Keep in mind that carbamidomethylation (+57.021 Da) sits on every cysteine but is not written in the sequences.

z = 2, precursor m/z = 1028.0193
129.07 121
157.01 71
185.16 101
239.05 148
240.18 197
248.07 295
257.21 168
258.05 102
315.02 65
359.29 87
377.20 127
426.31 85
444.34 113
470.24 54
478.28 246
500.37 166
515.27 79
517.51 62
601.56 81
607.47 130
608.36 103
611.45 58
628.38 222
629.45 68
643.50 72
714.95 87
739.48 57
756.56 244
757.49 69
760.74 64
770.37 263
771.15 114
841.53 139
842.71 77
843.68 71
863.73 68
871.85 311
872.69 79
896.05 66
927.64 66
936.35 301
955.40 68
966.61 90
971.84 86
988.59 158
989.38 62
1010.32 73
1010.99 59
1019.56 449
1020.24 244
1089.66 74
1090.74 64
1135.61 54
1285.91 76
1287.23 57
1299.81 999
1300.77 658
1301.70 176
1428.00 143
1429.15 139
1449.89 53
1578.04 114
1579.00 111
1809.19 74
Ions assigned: 248.07 (y2); 377.20 (y3); 478.28 (y4); 607.47 (y5); 770.37 (y6); 841.53 (y7); 988.59 (y8); 1089.66 (y9); 1299.81 (y11); 1428.00 (y12); 871.85 (y15(2+)); 936.35 (y16(2+)); 971.84 (y17(2+)); 185.16 (b2); 500.37 (b5); 628.38 (b6); 756.56 (b7); 966.61 (b9); 1285.91 (b12); 643.50 (b12(2+)); 1578.04 (b14); 129.07 (y1-H2O); 359.29 (y3-H2O); 611.45 (b6-NH3); 739.48 (b7-NH3); 629.45 (b6 13C); 757.49 (b7 13C); 842.71 (y7 13C); 1090.74 (y9 13C); 1300.77 (y11 13C); 1429.15 (y12 13C); 1579.00 (b14 13C)
Proposed sequence: LAEGEQKPLTFAYETETK (prob. 0.99)
Mods: none
Elemental formula: C92H143N21O32
Error: +1.6 ppm
Cleavages seen: 14 of 17
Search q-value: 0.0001
Protein: Formate--tetrahydrofolate ligase (fhs, A9VZT0)
Residues: 427-444
Neutral mass: 2054.024 Da

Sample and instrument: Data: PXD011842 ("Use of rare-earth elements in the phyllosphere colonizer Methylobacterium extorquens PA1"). Sample source (organism): Methylorubrum extorquens PA1. Sample details: strain: PA1; material: bacterial cells. Protein digestion was performed with trypsin. Precursors were fragmented using HCD; instrument: Orbitrap Fusion. Expect fragment mass errors of up to 0.5 m/z.